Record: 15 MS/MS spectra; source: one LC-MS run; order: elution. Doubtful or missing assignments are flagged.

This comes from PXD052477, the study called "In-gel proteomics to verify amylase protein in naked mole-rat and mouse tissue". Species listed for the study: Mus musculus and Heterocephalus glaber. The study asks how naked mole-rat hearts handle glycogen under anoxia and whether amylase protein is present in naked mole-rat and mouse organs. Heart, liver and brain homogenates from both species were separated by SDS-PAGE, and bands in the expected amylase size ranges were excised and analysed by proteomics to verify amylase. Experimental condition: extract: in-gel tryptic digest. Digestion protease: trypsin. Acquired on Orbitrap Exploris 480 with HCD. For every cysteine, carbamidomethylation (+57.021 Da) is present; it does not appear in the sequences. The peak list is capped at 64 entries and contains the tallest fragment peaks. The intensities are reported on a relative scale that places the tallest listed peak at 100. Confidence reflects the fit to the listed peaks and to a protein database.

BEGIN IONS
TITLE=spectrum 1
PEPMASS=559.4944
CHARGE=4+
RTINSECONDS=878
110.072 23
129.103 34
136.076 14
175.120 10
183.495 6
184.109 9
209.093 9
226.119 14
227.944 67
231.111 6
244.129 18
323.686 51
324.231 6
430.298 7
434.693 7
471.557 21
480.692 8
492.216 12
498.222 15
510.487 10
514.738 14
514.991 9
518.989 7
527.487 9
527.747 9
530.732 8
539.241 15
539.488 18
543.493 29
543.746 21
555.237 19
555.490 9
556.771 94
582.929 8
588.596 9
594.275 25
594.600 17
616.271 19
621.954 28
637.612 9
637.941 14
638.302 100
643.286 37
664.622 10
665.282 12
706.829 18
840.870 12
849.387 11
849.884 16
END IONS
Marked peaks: 175.120 y1, 323.686 y5 2+, 556.771 y9 2+, 638.302 y10 2+, 706.829 y11 2+, 471.557 y11 3+, 849.387 y14 2+, 664.622 y16 3+, 244.129 b2, 480.692 b8 2+, 840.870 y14-NH3 2+, 226.119 b2-H2O, 543.493 p-CH4SO 4+, 555.237 p-NH3 4+, 110.072 imm(H), 136.076 imm(Y), 543.746 p-CH4SO 4+ M+1, 555.490 p-NH3 4+ M+1, 849.884 y14 2+ M+1
Peptide: DKM[Oxidation]M[Oxidation]NGNHYSYSESRVER
Certainty: probable, 90%
Could also be: -
PTMs: oxidation on M3 and oxidation on M4 | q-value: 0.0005

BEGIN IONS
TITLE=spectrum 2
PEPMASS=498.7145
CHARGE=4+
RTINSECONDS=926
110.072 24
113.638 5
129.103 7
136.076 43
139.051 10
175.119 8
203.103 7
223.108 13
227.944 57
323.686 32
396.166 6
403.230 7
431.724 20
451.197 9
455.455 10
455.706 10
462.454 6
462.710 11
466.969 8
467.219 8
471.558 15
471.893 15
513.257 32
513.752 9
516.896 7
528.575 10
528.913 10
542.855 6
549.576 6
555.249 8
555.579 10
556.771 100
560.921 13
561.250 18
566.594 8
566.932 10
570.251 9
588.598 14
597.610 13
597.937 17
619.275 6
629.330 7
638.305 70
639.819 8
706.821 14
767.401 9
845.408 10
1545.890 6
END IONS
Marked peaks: 175.119 y1, 403.230 y3, 323.686 y5 2+, 431.724 y7 2+, 513.257 y8 2+, 556.771 y9 2+, 638.305 y10 2+, 706.821 y11 2+, 471.558 y11 3+, 528.575 y13 3+, 566.594 y14 3+, 629.330 y5-NH3, 845.408 y7-NH3, 110.072 imm(H), 136.076 imm(Y), 471.893 y11 3+ M+1, 528.913 y13 3+ M+1, 566.932 y14 3+ M+1
Peptide: M[Oxidation]M[Oxidation]NGNHYSYSESRVER
Certainty: secure, 99%
Could also be: -
PTMs: oxidation on M1 and oxidation on M2 | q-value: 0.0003

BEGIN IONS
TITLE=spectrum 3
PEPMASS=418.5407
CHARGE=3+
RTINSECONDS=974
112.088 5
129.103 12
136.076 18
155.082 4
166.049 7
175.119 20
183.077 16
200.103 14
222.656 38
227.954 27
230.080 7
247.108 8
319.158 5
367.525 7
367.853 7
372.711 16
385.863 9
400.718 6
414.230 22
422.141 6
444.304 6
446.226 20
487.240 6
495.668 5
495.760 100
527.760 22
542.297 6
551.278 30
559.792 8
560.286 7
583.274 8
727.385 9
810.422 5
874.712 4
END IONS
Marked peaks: 175.119 y1, 444.304 y3, 222.656 y3 2+, 372.711 y6 2+, 446.226 y7 2+, 527.760 y8 2+, 200.103 b2, 727.385 y6-NH3, 414.230 y7-CH4SO 2+, 495.760 y8-CH4SO 2+, 583.274 y9-NH3 2+, 183.077 b2-NH3, 112.088 imm(R-NH3), 136.076 imm(Y)
Peptide: AQYM[Oxidation]ANDLRR
Certainty: secure, 99%
Could also be: -
PTMs: oxidation on M4 | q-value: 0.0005

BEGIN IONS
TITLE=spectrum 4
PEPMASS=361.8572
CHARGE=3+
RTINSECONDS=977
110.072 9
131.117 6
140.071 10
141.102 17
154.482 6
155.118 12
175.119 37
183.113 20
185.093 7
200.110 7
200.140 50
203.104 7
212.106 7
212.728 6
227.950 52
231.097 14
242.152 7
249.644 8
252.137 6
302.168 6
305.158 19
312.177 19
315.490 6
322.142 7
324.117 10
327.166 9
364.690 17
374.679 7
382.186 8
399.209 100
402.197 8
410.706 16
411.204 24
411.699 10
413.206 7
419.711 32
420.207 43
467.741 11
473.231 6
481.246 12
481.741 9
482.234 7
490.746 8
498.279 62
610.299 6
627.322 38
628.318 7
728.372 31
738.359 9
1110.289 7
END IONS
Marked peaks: 175.119 y1, 312.177 y2, 399.209 y3, 200.110 y3 2+, 498.279 y4, 249.644 y4 2+, 627.322 y5, 728.372 y6, 364.690 y6 2+, 382.186 y3-NH3, 481.246 y4-NH3, 610.299 y5-NH3, 305.158 y5-H2O 2+, 419.711 y7-H2O 2+, 420.207 y7-NH3 2+, 200.140 a2, 203.104 int. TE-CO, 231.097 int. TE, 242.152 int. LQ, 110.072 imm(H)
Peptide: NLQTEVSHR
Certainty: secure, 99%
Could also be: -
PTMs: none | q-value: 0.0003

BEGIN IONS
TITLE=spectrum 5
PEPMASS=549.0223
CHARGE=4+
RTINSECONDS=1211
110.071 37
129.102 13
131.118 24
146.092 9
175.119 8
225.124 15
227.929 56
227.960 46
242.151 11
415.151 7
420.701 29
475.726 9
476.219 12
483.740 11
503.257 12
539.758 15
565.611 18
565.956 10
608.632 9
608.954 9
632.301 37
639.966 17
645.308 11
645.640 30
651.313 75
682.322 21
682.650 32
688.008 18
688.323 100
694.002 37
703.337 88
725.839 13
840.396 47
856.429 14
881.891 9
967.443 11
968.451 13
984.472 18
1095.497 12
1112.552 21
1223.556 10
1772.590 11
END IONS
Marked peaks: 175.119 y1, 503.257 y4, 632.301 y5, 703.337 y6, 840.396 y7, 420.701 y7 2+, 968.451 y8, 565.611 y14 3+, 608.632 y15 3+, 651.313 y16 3+, 694.002 y17 3+, 242.151 b2, 475.726 y8-H2O 2+, 476.219 y8-NH3 2+, 539.758 y9-H2O 2+, 725.839 y12-NH3 2+, 225.124 b2-NH3, 110.071 imm(H)
Peptide: LQQEARELEQQHAEEQAR
Certainty: secure, 98%
Could also be: -
PTMs: none | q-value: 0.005

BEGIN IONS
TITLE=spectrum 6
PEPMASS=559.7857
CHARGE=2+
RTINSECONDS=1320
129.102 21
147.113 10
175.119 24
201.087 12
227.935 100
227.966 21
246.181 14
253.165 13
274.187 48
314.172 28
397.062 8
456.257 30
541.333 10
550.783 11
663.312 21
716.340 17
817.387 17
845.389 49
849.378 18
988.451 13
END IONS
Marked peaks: 175.119 y1, 274.187 y2, 663.312 y5, 849.378 y7, 456.257 b4, 716.340 b6, 845.389 b7, 988.451 y8-NH3, 253.165 b2-NH3, 817.387 a7, 550.783 p-H2O 2+
Peptide: LRADMEEVR
Certainty: secure, 99%
Could also be: -
PTMs: none | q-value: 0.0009

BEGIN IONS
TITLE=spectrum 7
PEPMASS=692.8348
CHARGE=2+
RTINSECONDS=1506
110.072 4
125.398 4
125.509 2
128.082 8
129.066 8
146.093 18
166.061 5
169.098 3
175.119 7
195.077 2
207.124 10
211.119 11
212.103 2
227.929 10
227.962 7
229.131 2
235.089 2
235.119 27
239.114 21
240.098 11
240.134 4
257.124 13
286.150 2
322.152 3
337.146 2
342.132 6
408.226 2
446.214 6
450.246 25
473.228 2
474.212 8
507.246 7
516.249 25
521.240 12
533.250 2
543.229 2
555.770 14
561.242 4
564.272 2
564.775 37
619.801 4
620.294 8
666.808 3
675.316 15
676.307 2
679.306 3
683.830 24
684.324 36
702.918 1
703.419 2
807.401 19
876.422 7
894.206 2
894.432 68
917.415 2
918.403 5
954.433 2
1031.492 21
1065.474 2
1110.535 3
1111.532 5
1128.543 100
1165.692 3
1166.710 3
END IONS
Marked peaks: 175.119 y1, 450.246 y3, 807.401 y6, 894.432 y7, 1031.492 y8, 516.249 y8 2+, 1128.543 y9, 564.775 y9 2+, 257.124 b2, 286.150 y2-NH3, 676.307 y5-H2O, 876.422 y7-H2O, 507.246 y8-H2O 2+, 1110.535 y9-H2O, 555.770 y9-H2O 2+, 619.801 y10-H2O 2+, 620.294 y10-NH3 2+, 239.114 b2-H2O, 240.098 b2-NH3, 473.228 b4-H2O, 474.212 b4-NH3, 561.242 b5-NH3, 917.415 b8-H2O, 918.403 b8-NH3, 229.131 a2, 683.830 p-H2O 2+, 684.324 p-NH3 2+, 207.124 int. PH-CO, 235.119 int. PH, 322.152 int. PHS, 679.306 int. PHSLED, 110.072 imm(H)
Peptide: QQPHSLEDFQR
Certainty: secure, 99%
Could also be: -
PTMs: none | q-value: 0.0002

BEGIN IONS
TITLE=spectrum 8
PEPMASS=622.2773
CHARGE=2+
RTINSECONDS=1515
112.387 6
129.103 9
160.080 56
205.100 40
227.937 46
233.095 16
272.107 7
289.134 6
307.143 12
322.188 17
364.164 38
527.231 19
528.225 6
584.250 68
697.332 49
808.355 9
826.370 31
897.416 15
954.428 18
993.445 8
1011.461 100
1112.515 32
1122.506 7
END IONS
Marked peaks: 307.143 y2, 364.164 y3, 527.231 y4, 584.250 y5, 697.332 y6, 826.370 y7, 897.416 y8, 954.428 y9, 1011.461 y10, 1112.515 y11, 233.095 b2, 129.103 y1-H2O, 289.134 y2-H2O, 808.355 y7-H2O, 993.445 y10-H2O, 272.107 b3-H2O, 205.100 a2
Peptide: MTGGAELGYGCK
Certainty: secure, 99%
Could also be: -
PTMs: only the fixed ones | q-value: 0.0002

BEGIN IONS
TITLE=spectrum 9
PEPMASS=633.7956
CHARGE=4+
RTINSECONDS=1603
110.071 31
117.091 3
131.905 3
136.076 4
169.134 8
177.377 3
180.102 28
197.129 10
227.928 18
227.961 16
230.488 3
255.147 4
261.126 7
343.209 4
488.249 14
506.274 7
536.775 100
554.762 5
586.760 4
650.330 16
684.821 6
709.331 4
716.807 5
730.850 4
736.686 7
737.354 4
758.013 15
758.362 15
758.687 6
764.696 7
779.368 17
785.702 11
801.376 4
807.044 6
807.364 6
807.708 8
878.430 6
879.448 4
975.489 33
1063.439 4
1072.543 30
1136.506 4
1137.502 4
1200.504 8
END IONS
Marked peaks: 343.209 y3, 506.274 y4, 650.330 y6, 779.368 y7, 878.430 y8, 975.489 y9, 488.249 y9 2+, 1072.543 y10, 536.775 y10 2+, 758.013 y20 3+, 261.126 b2, 255.147 y2-NH3, 197.129 b2-CH4SO, 110.071 imm(H), 136.076 imm(Y)
Peptide: LM[Oxidation]ENM[Oxidation]RNDISSHPPVEGSYAPR
Certainty: probable, 90%
Could also be: -
PTMs: oxidation on M2 and oxidation on M5 | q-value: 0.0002

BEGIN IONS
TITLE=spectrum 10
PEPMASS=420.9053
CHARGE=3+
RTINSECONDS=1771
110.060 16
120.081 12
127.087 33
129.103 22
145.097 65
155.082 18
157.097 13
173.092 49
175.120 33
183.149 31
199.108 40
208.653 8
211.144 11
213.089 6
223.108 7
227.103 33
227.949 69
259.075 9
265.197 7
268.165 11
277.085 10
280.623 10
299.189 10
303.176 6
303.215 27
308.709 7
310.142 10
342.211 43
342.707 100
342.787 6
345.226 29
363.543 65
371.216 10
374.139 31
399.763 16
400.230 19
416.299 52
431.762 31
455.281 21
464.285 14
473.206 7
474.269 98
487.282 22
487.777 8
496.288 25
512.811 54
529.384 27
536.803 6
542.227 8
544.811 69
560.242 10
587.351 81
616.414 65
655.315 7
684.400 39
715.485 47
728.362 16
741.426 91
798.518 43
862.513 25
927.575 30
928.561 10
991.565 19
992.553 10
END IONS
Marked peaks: 175.120 y1, 303.215 y2, 416.299 y3, 208.653 y3 2+, 529.384 y4, 265.197 y4 2+, 616.414 y5, 308.709 y5 2+, 715.485 y6, 862.513 y7, 431.762 y7 2+, 991.565 y8, 496.288 y8 2+, 544.811 y9 2+, 363.543 y9 3+, 173.092 b2, 798.518 y7-CH4SO, 399.763 y7-CH4SO 2+, 464.285 y8-CH4SO 2+, 487.282 y8-H2O 2+, 487.777 y8-NH3 2+, 512.811 y9-CH4SO 2+, 155.082 b2-H2O, 145.097 a2, 374.139 int. PEM[Oxidation], 473.206 int. PEM[Oxidation]V, 560.242 int. PEM[Oxidation]VS
Peptide: ATPEM[Oxidation]VSLLKR
Certainty: secure, 99%
Could also be: -
PTMs: oxidation on M5 | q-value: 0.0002

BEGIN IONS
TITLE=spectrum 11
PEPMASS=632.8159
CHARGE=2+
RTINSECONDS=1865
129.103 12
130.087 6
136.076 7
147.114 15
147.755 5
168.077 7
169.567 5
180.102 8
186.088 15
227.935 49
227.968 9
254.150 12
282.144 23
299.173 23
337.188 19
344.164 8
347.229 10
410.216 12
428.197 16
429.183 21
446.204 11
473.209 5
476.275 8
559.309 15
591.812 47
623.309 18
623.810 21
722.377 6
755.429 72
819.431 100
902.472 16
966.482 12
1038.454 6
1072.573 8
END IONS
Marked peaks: 147.114 y1, 347.229 y3, 476.275 y4, 623.309 y5, 722.377 y6, 819.431 y7, 410.216 y7 2+, 966.482 y8, 186.088 b2, 299.173 b3, 446.204 b4, 129.103 y1-H2O, 130.087 y1-NH3, 559.309 y5-CH4SO, 755.429 y7-CH4SO, 902.472 y8-CH4SO, 1072.573 y10-CH4SO, 168.077 b2-H2O, 282.144 b3-NH3, 428.197 b4-H2O, 429.183 b4-NH3, 623.810 p-H2O 2+, 344.164 int. M[Oxidation]PV, 473.209 int. PVM[Oxidation]E
Peptide: QGLM[Oxidation]PVM[Oxidation]ESLK
Certainty: secure, 99%
Could also be: -
PTMs: oxidation on M4 and oxidation on M7 | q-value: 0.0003

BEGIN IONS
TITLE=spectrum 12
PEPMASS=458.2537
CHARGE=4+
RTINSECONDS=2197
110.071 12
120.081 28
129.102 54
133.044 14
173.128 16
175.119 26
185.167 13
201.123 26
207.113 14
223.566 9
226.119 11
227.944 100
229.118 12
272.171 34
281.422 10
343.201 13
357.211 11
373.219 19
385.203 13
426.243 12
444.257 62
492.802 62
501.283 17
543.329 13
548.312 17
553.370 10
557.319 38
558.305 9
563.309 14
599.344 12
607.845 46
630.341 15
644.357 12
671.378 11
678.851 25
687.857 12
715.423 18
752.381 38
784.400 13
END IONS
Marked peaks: 175.119 y1, 272.171 y2, 373.219 y3, 444.257 y4, 543.329 y5, 715.423 y7, 492.802 y9 2+, 557.319 y10 2+, 607.845 y11 2+, 687.857 y12 2+, 343.201 b3, 558.305 b9 2+, 426.243 y4-H2O, 548.312 y10-H2O 2+, 599.344 y11-NH3 2+, 678.851 y12-H2O 2+, 173.128 int. TV-CO, 201.123 int. TV, 229.118 int. DL, 357.211 int. KDL, 133.044 imm(C(cam))
Peptide: VKDLCTELRATVATPR
Certainty: secure, 99%
Could also be: -
PTMs: only the fixed ones | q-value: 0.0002

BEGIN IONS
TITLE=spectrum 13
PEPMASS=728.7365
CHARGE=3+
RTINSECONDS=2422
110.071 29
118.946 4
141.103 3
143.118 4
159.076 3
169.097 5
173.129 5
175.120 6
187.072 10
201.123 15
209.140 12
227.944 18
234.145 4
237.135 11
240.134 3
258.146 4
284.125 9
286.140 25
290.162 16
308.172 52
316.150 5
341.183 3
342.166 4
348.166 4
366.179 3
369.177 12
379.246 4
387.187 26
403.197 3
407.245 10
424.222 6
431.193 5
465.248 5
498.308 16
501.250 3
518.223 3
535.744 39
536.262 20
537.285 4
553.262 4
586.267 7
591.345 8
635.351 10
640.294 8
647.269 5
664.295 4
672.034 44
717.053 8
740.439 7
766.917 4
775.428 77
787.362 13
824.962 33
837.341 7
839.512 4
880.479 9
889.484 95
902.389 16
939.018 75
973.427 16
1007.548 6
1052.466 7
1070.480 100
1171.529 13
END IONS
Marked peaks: 175.120 y1, 740.439 y7, 839.512 y8, 498.308 y9 2+, 591.345 y11 2+, 775.428 y15 2+, 824.962 y16 2+, 889.484 y17 2+, 939.018 y18 2+, 1007.548 y19 2+, 672.034 y19 3+, 308.172 b3, 407.245 b4, 635.351 b6, 766.917 y15-NH3 2+, 880.479 y17-H2O 2+, 290.162 b3-H2O, 143.118 a2, 379.246 a4, 141.103 int. PA-CO, 159.076 int. AD-CO, 169.097 int. PA, 187.072 int. AD, 209.140 int. HV-CO, 237.135 int. HV, 240.134 int. PAA, 348.166 int. HVE-H2O, 366.179 int. HVE, 369.177 int. PAAE, 465.248 int. HVEV, 110.071 imm(H)
Peptide: GIHVEVPAAEADRVGPLQVAR
Certainty: secure, 99%
Could also be: -
PTMs: none | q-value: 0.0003

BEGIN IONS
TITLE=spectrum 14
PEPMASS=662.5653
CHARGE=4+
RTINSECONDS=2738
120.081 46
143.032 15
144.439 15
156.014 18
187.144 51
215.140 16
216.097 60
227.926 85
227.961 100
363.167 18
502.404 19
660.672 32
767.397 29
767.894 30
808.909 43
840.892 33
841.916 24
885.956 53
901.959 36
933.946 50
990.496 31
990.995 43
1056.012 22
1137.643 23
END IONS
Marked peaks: 767.397 y13 2+, 840.892 y14 2+, 933.946 y15 2+, 990.496 y16 2+, 660.672 y16 3+, 1056.012 y17 2+, 216.097 b2, 363.167 b3, 808.909 y14-CH4SO 2+, 120.081 imm(F), 767.894 y13 2+ M+1, 990.995 y16 2+ M+1
Peptide: TNFSSMLWM[Oxidation]GEAREDSIKEIMR
Certainty: favoured, 80%
Could also be: TNFSSMLWMGEAREDSIKEIM[Oxidation]R [outside chance, 5%]
These differ only in where the modification sits.

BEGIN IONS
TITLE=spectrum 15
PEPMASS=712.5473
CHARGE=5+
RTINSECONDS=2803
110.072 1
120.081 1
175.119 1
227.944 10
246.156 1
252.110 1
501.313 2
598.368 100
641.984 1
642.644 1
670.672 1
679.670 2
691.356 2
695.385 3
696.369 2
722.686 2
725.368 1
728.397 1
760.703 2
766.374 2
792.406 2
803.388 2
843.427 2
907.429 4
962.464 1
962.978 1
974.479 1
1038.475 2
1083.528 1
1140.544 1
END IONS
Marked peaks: 175.119 y1, 246.156 y2, 691.356 y6, 792.406 y7, 907.429 y8, 1038.475 y9, 252.110 b2, 962.464 b16 2+, 641.984 b16 3+, 679.670 b17 3+, 1083.528 b18 2+, 722.686 b18 3+, 1140.544 b19 2+, 760.703 b19 3+, 803.388 b20 3+, 843.427 y8-CH4SO, 110.072 imm(H)
Peptide: HNLCGETEEEKIRVDILENQLMDTGM[Oxidation]QLAR
Certainty: probable, 90%
Could also be: -
PTMs: oxidation on M26 | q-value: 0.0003